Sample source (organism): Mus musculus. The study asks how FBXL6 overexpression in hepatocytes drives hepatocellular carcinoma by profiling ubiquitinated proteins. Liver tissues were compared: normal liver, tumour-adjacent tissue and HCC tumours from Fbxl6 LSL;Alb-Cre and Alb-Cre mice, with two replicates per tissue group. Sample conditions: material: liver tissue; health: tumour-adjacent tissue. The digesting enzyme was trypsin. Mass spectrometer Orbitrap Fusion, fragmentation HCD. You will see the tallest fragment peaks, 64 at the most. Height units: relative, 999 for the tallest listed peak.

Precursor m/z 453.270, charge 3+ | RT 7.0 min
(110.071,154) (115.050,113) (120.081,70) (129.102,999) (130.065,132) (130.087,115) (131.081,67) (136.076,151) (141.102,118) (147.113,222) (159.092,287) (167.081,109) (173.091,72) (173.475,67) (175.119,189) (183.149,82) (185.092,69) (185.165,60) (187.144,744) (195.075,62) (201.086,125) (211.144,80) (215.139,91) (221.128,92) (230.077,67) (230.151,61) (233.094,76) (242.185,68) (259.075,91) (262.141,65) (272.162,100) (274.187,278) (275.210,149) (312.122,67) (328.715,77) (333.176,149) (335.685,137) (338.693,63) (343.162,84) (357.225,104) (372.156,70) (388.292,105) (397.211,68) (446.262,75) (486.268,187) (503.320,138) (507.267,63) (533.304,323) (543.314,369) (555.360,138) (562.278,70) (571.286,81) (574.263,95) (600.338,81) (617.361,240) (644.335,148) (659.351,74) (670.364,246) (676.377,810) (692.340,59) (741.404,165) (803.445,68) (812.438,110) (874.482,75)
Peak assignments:
| m/z | ion |
|---|---|
| 129.10 | y1-H2O |
| 130.09 | y1-NH3 |
| 147.11 | y1 |
| 159.09 | W immonium |
| 242.19 | b2 |
| 275.21 | y2 |
| 343.16 | int NDI |
| 388.29 | y3 |
| 503.32 | y4 |
| 533.30 | b8-H2O++ |
| 555.36 | b4 |
| 600.34 | y5-NH3 |
| 617.36 | y5 |
| 803.45 | y6 |
| 874.48 | y7 |
Candidate: KLK(+114.04)AWNDIKK
Estimated confidence: favoured, 65%
Alternatives: K(+114.04)LKAWNDIKK [outside chance, 35%]
The doubt is over which residue is modified.
Source protein: Large ribosomal subunit protein uL4 (Rpl4, Q9D8E6); Precursor neutral mass: 1356.788 Da